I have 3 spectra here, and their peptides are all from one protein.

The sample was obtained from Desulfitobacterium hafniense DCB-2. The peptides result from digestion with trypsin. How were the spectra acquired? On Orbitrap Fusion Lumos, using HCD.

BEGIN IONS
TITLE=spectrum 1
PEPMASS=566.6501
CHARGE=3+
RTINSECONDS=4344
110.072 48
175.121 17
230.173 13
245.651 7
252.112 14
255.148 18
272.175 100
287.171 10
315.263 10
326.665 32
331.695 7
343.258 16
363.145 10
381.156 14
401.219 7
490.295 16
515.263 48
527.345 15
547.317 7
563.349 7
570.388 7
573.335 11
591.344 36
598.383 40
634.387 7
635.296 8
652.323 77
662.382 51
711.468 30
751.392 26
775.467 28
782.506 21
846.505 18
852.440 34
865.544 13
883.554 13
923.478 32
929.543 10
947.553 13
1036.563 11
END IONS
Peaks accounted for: [(110.072, "imm. H"), (175.121, "y1"), (230.173, "whole tag"), (252.112, "int. HN"), (255.148, "y2-NH3"), (272.175, "y2"), (315.263, "a1"), (326.665, "y5^2"), (343.258, "b1"), (363.145, "int. HNE-H2O"), (381.156, "int. HNE"), (401.219, "y3"), (490.295, "b2"), (515.263, "y4"), (527.345, "b3-CH4SO"), (563.349, "a3"), (573.335, "b3-H2O"), (591.344, "b3"), (598.383, "b4-CH4SO"), (634.387, "a4"), (635.296, "y5-NH3"), (652.323, "y5"), (662.382, "b4"), (711.468, "b5-CH4SO"), (751.392, "y6"), (775.467, "b5"), (782.506, "b6-CH4SO"), (846.505, "b6"), (852.440, "y7"), (883.554, "b7-CH4SO"), (923.478, "y8"), (929.543, "b7-H2O"), (947.553, "b7"), (1036.563, "y9")]
Possible peptides:
#1 (tmt)-LM(ox)TALATVHNEPR | secure

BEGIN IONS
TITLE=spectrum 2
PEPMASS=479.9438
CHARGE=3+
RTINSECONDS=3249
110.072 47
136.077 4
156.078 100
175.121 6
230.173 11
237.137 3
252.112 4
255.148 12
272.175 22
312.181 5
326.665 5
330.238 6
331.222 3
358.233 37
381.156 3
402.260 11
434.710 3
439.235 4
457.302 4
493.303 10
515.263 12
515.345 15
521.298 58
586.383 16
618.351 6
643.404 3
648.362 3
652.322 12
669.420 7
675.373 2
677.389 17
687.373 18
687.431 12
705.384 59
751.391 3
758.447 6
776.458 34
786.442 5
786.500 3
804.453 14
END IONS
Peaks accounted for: [(110.072, "imm. H"), (175.121, "y1"), (230.173, "whole tag"), (255.148, "y2-NH3"), (272.175, "y2"), (326.665, "y5^2"), (331.222, "b1"), (381.156, "int. HNE"), (402.260, "b2"), (515.263, "y4"), (515.345, "b3"), (586.383, "b4"), (652.322, "y5"), (669.420, "b5-H2O"), (687.431, "b5"), (751.391, "y6"), (786.500, "b6")]
Possible peptides:
#1 (tmt)-TALATVHNEPR | secure

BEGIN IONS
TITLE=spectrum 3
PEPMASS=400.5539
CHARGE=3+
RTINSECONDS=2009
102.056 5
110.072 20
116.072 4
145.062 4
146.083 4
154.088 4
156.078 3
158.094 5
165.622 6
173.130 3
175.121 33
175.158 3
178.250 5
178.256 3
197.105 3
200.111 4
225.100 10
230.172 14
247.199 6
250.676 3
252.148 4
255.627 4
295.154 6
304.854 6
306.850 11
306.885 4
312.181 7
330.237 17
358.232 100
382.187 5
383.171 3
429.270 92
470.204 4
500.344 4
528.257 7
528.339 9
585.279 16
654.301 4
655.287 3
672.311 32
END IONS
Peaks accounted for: [(102.056, "imm. E"), (110.072, "imm. H"), (145.062, "int. SG"), (158.094, "y1-NH3"), (175.121, "y1"), (197.105, "int. SH-CO"), (200.111, "y3^2"), (225.100, "int. SH"), (230.172, "whole tag"), (255.627, "y4-H2O^2"), (295.154, "y2-NH3"), (312.181, "y2"), (330.237, "a1"), (358.232, "b1"), (382.187, "y3-NH3"), (429.270, "b2"), (500.344, "a3"), (528.257, "y4"), (528.339, "b3"), (585.279, "y5"), (654.301, "y6-H2O"), (655.287, "y6-NH3"), (672.311, "y6")]
Possible peptides:
#1 (tmt)-QAVSGESHR | secure

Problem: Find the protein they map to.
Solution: LUD domain-containing protein (Dhaf_3084, B8G046).

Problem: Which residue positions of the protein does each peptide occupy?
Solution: QAVSGESHR (16-24), LMTALATVHNEPR (132-144), TALATVHNEPR (134-144).

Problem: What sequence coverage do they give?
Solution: Covered: 22 of 191 residues = 12%.